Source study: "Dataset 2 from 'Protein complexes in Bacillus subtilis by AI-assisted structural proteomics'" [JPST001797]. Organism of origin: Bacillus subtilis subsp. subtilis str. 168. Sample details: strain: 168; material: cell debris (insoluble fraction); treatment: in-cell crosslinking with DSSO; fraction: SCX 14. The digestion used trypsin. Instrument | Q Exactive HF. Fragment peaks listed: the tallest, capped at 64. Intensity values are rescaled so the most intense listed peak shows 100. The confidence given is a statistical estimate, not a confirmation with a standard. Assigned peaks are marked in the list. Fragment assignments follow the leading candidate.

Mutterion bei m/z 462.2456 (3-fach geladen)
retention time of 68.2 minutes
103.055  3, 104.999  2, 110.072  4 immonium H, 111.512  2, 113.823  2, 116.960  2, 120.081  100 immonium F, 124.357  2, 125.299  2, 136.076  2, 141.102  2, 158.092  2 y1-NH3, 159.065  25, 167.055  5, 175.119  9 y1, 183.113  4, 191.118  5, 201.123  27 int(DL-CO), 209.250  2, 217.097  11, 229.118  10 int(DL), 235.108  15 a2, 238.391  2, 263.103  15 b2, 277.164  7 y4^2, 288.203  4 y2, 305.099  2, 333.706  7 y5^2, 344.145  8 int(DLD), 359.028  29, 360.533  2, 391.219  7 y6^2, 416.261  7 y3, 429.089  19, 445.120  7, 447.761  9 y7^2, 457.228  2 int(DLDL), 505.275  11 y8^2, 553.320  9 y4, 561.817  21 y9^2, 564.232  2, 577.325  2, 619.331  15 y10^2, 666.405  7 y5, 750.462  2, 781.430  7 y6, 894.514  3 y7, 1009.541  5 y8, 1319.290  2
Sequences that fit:
- FDLDLDLHQLR (0.99)
Molecular formula: C62H97N17O19
Calculated monoisotopic mass: 1383.7147 Da
Intensity explained: 69%
Bond coverage: 10 of 10